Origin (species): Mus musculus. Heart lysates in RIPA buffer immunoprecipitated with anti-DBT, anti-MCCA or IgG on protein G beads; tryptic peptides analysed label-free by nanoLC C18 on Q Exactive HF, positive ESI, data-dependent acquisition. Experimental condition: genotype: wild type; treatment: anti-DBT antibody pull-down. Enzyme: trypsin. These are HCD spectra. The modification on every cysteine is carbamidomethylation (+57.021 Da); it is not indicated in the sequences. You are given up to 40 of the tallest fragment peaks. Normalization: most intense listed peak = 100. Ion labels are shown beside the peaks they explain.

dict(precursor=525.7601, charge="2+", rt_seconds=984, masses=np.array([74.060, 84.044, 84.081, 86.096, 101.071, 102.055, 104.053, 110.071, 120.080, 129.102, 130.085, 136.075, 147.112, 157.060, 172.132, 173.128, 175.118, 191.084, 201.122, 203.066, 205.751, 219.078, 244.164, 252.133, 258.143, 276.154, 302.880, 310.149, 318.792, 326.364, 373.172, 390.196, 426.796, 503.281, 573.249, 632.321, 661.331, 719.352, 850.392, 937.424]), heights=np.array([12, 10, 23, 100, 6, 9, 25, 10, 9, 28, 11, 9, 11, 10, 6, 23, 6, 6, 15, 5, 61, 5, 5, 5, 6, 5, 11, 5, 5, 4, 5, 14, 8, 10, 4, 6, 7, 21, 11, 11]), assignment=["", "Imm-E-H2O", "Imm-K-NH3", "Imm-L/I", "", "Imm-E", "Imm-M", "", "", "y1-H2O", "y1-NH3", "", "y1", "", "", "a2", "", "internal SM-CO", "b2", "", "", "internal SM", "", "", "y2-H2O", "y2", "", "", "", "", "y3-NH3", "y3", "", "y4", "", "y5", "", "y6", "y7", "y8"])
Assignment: LSMSQ[+0.9840]LNEK
How sure: firm, 99%
Calculated monoisotopic mass: 1049.5063 Da
Precursor mass error: -0.6 ppm
Backbone bonds with an ion: 8 of 8
Protein: ATP-dependent RNA helicase A (Dhx9, O70133)
Protein positions: 624-632
Protein's organism: Mus musculus